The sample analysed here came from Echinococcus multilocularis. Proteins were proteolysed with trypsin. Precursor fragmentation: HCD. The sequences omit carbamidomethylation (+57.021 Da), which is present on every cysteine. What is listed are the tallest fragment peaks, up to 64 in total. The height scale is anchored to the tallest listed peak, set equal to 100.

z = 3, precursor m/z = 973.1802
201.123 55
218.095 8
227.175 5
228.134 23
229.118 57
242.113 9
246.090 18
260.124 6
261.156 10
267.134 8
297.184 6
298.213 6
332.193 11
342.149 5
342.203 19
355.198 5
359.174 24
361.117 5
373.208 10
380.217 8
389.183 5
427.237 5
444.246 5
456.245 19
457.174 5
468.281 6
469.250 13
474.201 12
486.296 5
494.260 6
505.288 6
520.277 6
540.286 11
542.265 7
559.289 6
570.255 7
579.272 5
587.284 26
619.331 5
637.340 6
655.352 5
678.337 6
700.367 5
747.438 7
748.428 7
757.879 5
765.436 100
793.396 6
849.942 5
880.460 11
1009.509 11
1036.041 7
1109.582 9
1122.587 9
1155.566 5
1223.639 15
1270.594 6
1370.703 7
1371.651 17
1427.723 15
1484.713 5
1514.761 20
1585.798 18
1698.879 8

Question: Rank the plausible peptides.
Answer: DLINMLFSTALLASGFTLEDPKAHANK
Certainty: 0.99

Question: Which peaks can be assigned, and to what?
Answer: 261.16 y2, 332.19 y3, 469.25 y4, 540.29 y5, 765.44 y7, 880.46 y8, 1009.51 y9, 1122.59 y10, 1223.64 y11, 1370.70 y12, 1427.72 y13, 1514.76 y14, 757.88 y14++, 1585.80 y15, 793.40 y15++, 1698.88 y16, 849.94 y16++, 1036.04 y20++, 1109.58 y21++, 229.12 b2, 342.20 b3, 456.25 b4, 587.28 b5, 700.37 b6, 570.26 b5-NH3, 201.12 a2, 559.29 a5, 218.10 int. NM-CO, 227.18 int. LI, 228.13 int. IN, 242.11 int. STA-H2O, 246.09 int. NM, 260.12 int. STA, 298.21 int. ALL, 359.17 int. INM, 373.21 int. STAL, 505.29 int. PKAHA, 619.33 int. PKAHAN
Probable second peptide in the scan: YGIQITDSQYVVLCMR, charge 2, m/z 973.48; its peaks: 579.27 y4, 678.34 y5, 1155.57 y9, 1270.59 y10, 1484.71 y12